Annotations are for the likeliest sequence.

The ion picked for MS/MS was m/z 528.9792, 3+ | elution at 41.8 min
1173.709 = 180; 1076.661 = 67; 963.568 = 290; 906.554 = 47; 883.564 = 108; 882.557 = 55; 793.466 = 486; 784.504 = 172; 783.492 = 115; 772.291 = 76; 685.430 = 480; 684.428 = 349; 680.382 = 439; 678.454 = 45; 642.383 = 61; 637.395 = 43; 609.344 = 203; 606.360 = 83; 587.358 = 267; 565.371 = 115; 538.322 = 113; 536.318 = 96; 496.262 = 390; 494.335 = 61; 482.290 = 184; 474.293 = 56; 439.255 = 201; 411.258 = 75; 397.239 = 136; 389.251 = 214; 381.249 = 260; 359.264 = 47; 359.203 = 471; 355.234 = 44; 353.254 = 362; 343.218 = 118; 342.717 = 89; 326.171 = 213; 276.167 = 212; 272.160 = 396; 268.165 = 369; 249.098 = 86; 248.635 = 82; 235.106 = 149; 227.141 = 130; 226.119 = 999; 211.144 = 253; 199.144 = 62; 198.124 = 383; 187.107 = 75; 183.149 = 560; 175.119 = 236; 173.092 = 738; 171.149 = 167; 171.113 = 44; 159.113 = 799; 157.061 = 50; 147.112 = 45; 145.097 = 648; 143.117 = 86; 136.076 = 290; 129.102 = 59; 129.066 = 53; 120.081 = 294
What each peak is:
175.119 → y1
359.203 → y3
496.262 → y4
248.635 → y4²⁺
609.344 → y5
680.382 → y6
793.466 → y7
397.239 → y7²⁺
906.554 → y8
963.568 → y9
482.290 → y9²⁺
1076.661 → y10
1173.709 → y11
587.358 → y11²⁺
187.107 → b2
642.383 → y12-H2O²⁺
159.113 → a2
268.165 → internal-PLG
355.234 → internal-GIIA
381.249 → internal-PLGI
494.335 → internal-PLGII
565.371 → internal-PLGIIA
606.360 → internal-PQPLGI
Call: SVPQPLGIIAIHPSR, firm, 99%
Molecular formula: C72H121N21O19; Monoisotopic mass: 1583.9148 Da; Precursor error: +0.6 ppm; Intensity explained: 38%; Cleavages seen: 11 of 14; Species: Mus musculus; Observed mass: 1583.916 Da; Termini: one end was not made by the enzyme; Order not shown by the fragments: S1-V2, P3-Q4, P13-S14

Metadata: Taxon: Mus musculus. Experimental condition: material: kidney mitochondrial membranes; genotype: wild type; health: healthy; time: age 4-5 weeks. Enzyme used for proteolysis: trypsin. Setup: Q Exactive HF, HCD.